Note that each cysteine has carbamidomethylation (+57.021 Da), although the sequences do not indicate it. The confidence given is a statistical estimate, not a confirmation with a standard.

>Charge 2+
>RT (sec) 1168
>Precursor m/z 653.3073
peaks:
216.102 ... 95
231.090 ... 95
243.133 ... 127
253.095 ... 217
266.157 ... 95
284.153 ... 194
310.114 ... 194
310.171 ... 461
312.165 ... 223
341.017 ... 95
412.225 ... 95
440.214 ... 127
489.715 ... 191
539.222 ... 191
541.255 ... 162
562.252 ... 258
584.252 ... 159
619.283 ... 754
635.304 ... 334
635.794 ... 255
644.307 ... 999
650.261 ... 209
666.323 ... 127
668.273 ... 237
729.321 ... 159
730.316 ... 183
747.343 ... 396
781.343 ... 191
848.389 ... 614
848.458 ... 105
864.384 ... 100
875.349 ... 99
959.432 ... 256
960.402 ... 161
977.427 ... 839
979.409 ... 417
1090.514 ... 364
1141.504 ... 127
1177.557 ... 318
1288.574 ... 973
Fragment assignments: 310.171 (y(2) +YK) | 562.252 (y(4) +HD) | 619.283 (y(5) +G) | 747.343 (y(6) +Q) | 848.389 (y(7) +T) | 977.427 (y(8) +E) | 1090.514 (y(9) +I) | 1177.557 (y(10) +S) | 216.102 (b(2) +QS) | 729.321 (y(6)-18) | 730.316 (y(6)-17) | 959.432 (y(8)-18) | 960.402 (y(8)-17) | 440.214 (b(4)-18) | 541.255 (b(5)-18) | 864.384 (b(8)-17) | 979.409 (b(9)-17) | 489.715 (b(9)-18(2+)) | 1141.504 (b(10)-18) | 644.307 (prec-18(2+)) | 243.133 (int(IE)) | 253.095 (int(HD)) | 310.114 (int(GHD))
Call: QSIETQGHDYK
ID confidence: high, 99%
Competing matches: none
Calculated monoisotopic mass: 1304.5997 Da
Precursor mass error: +0.3 ppm
Intensity explained: 67%
Bonds covered: 8 of 10
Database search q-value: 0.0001
Order not shown by the fragments: H8-D9, Y10-K11

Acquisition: Sample species: Oncorhynchus mykiss. Sample conditions: material: posterior intestinal mucosa; treatment: mock exposure (sterile tryptic soya broth); time: 3 days post exposure; extract: FASP tryptic digest. Protein cleavage by trypsin. Spectra were acquired on TripleTOF 5600.